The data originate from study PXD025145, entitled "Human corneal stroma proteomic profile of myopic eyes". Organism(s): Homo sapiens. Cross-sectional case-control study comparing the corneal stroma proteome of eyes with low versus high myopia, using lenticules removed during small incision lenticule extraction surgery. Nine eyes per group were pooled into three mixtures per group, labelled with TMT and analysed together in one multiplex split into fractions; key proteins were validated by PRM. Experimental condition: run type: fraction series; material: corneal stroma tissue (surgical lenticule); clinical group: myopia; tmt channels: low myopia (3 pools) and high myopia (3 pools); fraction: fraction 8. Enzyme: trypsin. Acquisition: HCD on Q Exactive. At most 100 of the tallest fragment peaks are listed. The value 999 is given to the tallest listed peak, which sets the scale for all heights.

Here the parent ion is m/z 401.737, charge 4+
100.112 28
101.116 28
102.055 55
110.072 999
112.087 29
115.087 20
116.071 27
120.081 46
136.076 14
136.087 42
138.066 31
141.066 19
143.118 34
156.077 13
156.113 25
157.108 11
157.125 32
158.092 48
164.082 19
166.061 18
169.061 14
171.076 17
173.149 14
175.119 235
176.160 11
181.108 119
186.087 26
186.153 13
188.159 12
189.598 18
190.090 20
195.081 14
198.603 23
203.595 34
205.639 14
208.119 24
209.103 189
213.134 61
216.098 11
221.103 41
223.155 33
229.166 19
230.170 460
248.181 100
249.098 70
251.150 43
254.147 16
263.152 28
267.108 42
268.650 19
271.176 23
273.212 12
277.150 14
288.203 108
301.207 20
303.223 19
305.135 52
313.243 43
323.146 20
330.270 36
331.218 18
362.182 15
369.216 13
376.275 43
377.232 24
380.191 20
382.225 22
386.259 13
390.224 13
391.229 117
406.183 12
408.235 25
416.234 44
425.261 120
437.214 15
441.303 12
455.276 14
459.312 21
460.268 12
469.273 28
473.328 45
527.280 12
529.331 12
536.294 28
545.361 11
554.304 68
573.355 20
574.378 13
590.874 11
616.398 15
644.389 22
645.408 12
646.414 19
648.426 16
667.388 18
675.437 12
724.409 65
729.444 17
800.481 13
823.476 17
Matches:
- HANTK(tmt)VGLEHLR (prob. 0.99)
Elemental formula: C67[13C]4H119N22[15N]O19 | Matched intensity: 72% | Backbone bonds with an ion: 10 of 11 | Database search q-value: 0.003 | Residues whose order the peaks leave open: H1-A2
Fragment assignments: [(175.12, "y1"), (288.20, "y2"), (425.26, "y3"), (213.13, "y3^2"), (554.30, "y4"), (667.39, "y5"), (724.41, "y6"), (823.48, "y7"), (590.87, "y8^2"), (209.10, "b2"), (323.15, "b3"), (391.23, "b5^2"), (469.27, "b7^2"), (157.11, "y1-18"), (158.09, "y1-17"), (271.18, "y2-17"), (408.24, "y3-17"), (536.29, "y4-18"), (268.65, "y4-18^2"), (305.14, "b3-18"), (406.18, "b4-18"), (203.60, "b4-18^2"), (382.23, "b5-18^2"), (460.27, "b7-18^2"), (181.11, "a2"), (186.09, "internal AN"), (216.10, "internal NT"), (223.16, "internal HL-28"), (249.10, "internal EH-18"), (251.15, "internal HL"), (267.11, "internal EH"), (362.18, "internal LEH-18"), (380.19, "internal LEH"), (437.21, "internal GLEH"), (441.30, "internal TK(tmt)-18"), (459.31, "internal TK(tmt)"), (573.36, "internal NTK(tmt)"), (644.39, "internal ANTK(tmt)"), (102.06, "imm. E"), (110.07, "imm. H"), (112.09, "imm. R-17"), (230.17, "cleaved tag")]